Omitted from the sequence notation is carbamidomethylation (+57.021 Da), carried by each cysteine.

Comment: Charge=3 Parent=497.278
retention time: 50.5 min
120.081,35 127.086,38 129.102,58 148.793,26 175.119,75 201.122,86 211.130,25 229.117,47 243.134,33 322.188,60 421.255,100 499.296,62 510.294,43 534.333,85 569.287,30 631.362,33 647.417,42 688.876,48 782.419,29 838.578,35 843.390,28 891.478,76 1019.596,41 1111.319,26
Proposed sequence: LDIEKDELLVFR
Certainty: near certain
Lower-ranked matches: none found
Elemental formula: C68H112N16O21
Cleavages seen: 9 of 11
Species: Caenorhabditis elegans
Observed mass: 1488.812 Da
Residues the ladder does not order: I3-E4, D6-E7
What each peak is: 120.08 immonium F, 175.12 y1, 201.12 a2, 211.13 y3 2+, 229.12 b2, 243.13 internal IE, 322.19 y2, 421.26 y3, 510.29 y8 2+, 534.33 y4, 631.36 y10 2+, 647.42 y5, 688.88 y11 2+, 891.48 y7, 1019.60 y8

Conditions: The origin of the sample is Caenorhabditis elegans. Recorded for this sample: material: embryos; treatment: heat stress (26 °C); extract: GFP-Trap immunoprecipitation. Digestion of the proteins employed trypsin. MS2 spectra: HCD, acquired on Orbitrap Exploris 480.